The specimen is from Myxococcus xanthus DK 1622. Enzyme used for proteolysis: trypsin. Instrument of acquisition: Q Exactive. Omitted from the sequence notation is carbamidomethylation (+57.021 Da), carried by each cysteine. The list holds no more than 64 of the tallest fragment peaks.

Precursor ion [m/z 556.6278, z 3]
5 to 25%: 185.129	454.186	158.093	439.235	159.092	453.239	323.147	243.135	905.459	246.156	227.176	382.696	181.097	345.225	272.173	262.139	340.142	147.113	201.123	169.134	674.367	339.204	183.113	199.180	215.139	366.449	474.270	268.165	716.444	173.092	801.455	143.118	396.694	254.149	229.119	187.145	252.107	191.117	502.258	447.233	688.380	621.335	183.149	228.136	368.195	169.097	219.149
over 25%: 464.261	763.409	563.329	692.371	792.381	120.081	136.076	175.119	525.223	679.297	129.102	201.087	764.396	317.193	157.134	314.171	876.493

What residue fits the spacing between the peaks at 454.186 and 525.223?
The interval measures 71.037 and matches alanine (A), residue mass 71.037.

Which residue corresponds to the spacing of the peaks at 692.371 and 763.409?
Spacing 71.038 -> alanine (A), residue mass 71.037.

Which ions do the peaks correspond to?
175.119: y1 +R, 246.156: y2 +A, 317.193: y3 +A, 464.261: y4 +F, 563.329: y5 +V, 692.371: y6 +E, 763.409: y7 +A, 876.493: y8 +L, 340.142: b3 +MAH, 454.186: b4 +N, 525.223: b5 +A, 679.297: b7 +PG, 792.381: b8 +I, 396.694: b8(2+), 905.459: b9 +L, 453.239: b9(2+), 158.093: y1-NH3, 447.233: y4-NH3, 674.367: y6-H2O, 157.134: int(LA-CO), 169.097: int(AP), 173.092: int(AE-CO), 185.129: int(LA), 199.180: int(IL-CO), 201.087: int(AE), 201.123: int(EV-CO), 227.176: int(IL), 229.119: int(EV), 252.107: int(HN), 268.165: int(PGI), 314.171: int(LAE), 323.147: int(AHN), 339.204: int(APGI), 120.081: imm F

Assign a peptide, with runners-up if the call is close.
MAHNAPGILAEVFAAR
Conf.: 0.99

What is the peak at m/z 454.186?
Peak at m/z 454.186, assigned b4: the first 4 residues (MAHN), charge 1+.

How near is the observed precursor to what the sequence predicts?
Expected m/z 556.6277; deviation +0.1 ppm.

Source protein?
HEAT repeat domain-containing protein (MXAN_7309, Q1CW01), residues 197 to 212.

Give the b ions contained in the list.
b3, b4, b5, b7, b8 and b9.